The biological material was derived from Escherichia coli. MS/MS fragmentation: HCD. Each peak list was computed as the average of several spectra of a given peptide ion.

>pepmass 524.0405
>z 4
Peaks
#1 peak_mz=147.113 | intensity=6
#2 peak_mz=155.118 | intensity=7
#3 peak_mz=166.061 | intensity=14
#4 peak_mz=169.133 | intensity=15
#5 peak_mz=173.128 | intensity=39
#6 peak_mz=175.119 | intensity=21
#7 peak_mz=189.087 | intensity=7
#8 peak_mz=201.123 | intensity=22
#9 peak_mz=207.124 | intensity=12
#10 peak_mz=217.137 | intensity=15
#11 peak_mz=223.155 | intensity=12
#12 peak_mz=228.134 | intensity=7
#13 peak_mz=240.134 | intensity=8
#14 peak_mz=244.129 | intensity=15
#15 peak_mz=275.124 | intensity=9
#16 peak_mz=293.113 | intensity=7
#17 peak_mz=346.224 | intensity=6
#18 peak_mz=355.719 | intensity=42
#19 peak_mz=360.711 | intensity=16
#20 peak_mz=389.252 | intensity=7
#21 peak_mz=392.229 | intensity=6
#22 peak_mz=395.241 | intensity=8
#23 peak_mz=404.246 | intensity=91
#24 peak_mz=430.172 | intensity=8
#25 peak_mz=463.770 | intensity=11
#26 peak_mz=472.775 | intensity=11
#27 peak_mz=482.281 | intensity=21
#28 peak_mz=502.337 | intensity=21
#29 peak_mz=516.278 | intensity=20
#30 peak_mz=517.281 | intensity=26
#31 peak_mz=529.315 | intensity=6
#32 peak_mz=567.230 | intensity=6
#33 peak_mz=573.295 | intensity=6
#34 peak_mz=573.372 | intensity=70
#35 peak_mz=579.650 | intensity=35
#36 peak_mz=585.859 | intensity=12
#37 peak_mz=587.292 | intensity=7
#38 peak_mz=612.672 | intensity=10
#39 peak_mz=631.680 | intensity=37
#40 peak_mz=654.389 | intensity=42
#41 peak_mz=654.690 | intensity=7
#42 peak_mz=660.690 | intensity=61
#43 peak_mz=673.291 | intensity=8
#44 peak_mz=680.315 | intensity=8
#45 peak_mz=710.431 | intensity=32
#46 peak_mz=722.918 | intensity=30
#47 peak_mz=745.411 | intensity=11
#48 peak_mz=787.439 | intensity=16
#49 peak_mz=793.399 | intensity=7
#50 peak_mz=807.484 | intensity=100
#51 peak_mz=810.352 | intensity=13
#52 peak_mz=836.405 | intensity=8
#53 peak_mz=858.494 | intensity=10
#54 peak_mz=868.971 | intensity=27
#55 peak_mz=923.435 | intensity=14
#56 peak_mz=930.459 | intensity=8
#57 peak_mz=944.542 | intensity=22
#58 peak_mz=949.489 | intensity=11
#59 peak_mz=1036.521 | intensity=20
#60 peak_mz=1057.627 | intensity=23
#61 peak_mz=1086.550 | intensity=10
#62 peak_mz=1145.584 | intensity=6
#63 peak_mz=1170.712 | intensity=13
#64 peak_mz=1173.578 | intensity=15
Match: LSGVYEHHILHPHALLTR (confidence 99%)
Formula: C96H149N29O24; Calculated monoisotopic mass: 2092.1330 Da; Share of listed intensity explained: 75%; Bonds covered: 16 of 17; Protein: Homoserine O-succinyltransferase (metAS, P07623); Position in protein: 164-181; Organism: Escherichia coli
Ion assignments: y(7) at 807.484; y(7)^2 at 404.246; y(5) at 573.372; y(17)^3 at 660.690; y(11)^2 at 654.389; y(6)^2 at 355.719; a(2) at 173.128; y(16)^3 at 631.680; y(14)^3 at 579.650; y(6) at 710.431; y(12)^2 at 722.918; y(14)^2 at 868.971; y(9) at 1057.627; y(8) at 944.542; b(2) at 201.123; y(12)^3 at 482.281; y(1) at 175.119; y(4) at 502.337; b(9) at 1036.521; y(13)^2 at 787.439; int. SGV at 244.129; b(8) at 923.435; y(10) at 1170.712; y(10)^2 at 585.859; y(8)-18^2 at 463.770; y(8)^2 at 472.775; y(15)^3 at 612.672; int. HH at 275.124; y(7)-18^2 at 395.241; b(3)-18 at 240.134; int. YEH at 430.172; y(3) at 389.252; int. YE at 293.113; y(9)^2 at 529.315; int. YEHH at 567.230